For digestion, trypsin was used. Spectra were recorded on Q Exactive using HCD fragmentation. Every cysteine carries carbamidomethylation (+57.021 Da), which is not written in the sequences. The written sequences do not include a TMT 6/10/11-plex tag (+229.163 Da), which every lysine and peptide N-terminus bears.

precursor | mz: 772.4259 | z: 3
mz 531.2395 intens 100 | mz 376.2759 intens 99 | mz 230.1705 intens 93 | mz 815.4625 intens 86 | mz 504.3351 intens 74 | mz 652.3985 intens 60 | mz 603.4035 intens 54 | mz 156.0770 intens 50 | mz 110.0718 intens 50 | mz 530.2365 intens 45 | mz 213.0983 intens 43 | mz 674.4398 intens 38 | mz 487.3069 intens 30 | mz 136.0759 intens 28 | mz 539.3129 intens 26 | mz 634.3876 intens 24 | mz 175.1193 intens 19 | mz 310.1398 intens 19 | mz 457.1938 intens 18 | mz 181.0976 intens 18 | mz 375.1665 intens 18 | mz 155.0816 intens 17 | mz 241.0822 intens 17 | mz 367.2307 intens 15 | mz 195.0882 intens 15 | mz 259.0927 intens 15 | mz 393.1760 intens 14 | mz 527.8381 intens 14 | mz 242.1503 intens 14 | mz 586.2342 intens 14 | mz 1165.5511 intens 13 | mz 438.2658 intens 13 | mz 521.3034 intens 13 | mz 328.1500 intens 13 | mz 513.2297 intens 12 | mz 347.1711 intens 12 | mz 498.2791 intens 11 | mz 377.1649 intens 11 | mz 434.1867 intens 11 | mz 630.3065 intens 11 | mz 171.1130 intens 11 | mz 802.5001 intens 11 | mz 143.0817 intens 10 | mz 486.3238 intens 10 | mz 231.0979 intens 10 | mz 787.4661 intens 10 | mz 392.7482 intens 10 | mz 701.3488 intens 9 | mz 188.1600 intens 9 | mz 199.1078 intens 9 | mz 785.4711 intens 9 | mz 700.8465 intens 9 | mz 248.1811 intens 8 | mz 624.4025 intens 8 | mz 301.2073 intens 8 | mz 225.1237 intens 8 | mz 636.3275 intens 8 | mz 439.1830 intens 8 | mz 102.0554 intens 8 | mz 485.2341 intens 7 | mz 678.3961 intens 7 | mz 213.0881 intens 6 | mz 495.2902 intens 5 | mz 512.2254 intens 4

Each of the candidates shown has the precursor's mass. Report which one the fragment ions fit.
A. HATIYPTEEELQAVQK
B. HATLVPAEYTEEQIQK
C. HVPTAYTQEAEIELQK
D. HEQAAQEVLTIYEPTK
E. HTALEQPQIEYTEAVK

Answer: A
Matching the b and y ions to the spectrum gives 12 for A, 6 for B, 3 for C, 2 for D and 4 for E.

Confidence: 99%
Assigned peaks: y1 376.2759 | intact tag 230.1705 | b5 815.4625 | y2 504.3351 | b4 652.3985 | y3 603.4035 | immonium H 110.0718 | y4 674.4398 | y2-NH3 487.3069 | immonium Y 136.0759 | b3 539.3129 | b4-H2O 634.3876 | internal-PTE-H2O 310.1398 | internal-PTEE 457.1938 | internal-PT-H2O 181.0976 | internal-EE-H2O 241.0822 | b1 367.2307 | internal-EE 259.0927 | internal-LQ 242.1503 | internal-PTEEE 586.2342 | b2 438.2658 | b3-H2O 521.3034 | internal-PTE 328.1500 | b7-H2O++ 498.2791 | internal-AV 171.1130 | y5 802.5001 | y2-H2O 486.3238 | internal-TE 231.0979 | a5 787.4661 | b10++ isotope 701.3488 | internal-PT 199.1078 | y5-NH3 785.4711 | b10++ 700.8465 | a4 624.4025 | b9++ 636.3275 | immonium E 102.0554 | internal-TE-H2O 213.0881